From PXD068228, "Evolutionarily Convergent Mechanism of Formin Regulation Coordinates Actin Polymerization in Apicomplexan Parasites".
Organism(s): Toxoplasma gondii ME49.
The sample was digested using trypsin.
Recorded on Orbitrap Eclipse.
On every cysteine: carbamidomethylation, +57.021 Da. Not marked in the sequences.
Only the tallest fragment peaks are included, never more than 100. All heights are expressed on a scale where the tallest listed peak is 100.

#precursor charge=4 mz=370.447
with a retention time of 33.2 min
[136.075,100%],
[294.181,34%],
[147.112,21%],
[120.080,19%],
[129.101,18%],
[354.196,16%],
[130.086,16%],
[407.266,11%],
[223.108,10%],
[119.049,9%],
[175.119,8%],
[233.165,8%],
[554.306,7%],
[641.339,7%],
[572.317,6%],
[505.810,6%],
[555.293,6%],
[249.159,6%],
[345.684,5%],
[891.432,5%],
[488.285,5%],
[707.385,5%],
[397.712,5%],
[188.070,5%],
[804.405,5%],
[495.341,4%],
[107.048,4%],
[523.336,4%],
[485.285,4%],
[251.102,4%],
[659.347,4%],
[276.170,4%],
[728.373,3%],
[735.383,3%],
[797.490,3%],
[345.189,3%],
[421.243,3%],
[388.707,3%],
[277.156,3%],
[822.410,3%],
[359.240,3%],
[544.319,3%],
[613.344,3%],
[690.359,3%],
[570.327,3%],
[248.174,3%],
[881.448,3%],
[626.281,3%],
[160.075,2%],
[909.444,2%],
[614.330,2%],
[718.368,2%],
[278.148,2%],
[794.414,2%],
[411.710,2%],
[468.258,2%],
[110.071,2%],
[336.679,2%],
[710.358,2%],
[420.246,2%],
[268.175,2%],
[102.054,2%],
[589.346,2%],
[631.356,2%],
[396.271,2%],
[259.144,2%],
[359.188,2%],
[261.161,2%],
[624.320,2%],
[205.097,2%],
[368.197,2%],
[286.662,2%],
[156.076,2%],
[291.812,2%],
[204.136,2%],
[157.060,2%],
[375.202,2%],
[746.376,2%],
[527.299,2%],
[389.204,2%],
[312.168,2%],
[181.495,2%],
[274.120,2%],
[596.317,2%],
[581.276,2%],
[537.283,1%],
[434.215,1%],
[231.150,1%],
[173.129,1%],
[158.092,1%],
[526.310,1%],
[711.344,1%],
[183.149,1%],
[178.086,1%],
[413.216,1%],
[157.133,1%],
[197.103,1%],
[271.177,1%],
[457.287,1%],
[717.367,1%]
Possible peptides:
1. KRAESYSSYIFK (prob. 99%)
PTMs: none | Formula: C68H103N17O20 | Calculated monoisotopic mass: 1477.7565 Da | Intensity explained: 64% | Bond coverage: 8 of 11 | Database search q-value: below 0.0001 | Observed mass: 1477.759 Da
What each peak is: immonium E at 102.05 | immonium F at 120.08 | y(1)-H2O at 129.10 | y(1)-NH3 at 130.09 | immonium Y at 136.08 | y(1) at 147.11 | y(3)^2 at 204.14 | SY-CO internal at 223.11 | IF-CO internal at 233.17 | SY internal at 251.10 | IF internal at 261.16 | b(2)-NH3 at 268.18 | y(2)-H2O at 276.17 | y(2)-NH3 at 277.16 | b(5)-NH3^2 at 278.15 | b(5)^2 at 286.66 | y(2) at 294.18 | b(6)-H2O^2 at 359.19 | b(6)^2 at 368.20 | y(3) at 407.27 | b(7)^2 at 411.71 | a(4) at 457.29 | b(4)-NH3 at 468.26 | b(4) at 485.29 | a(5) at 544.32 | b(5)-H2O at 554.31 | b(5)-NH3 at 555.29 | y(4) at 570.33 | b(5) at 572.32 | a(6) at 707.39 | b(6)-H2O at 717.37 | b(6) at 735.38 | a(7) at 794.41 | b(7)-H2O at 804.41 | b(7) at 822.41 | a(8) at 881.45 | b(8)-H2O at 891.43 | b(8) at 909.44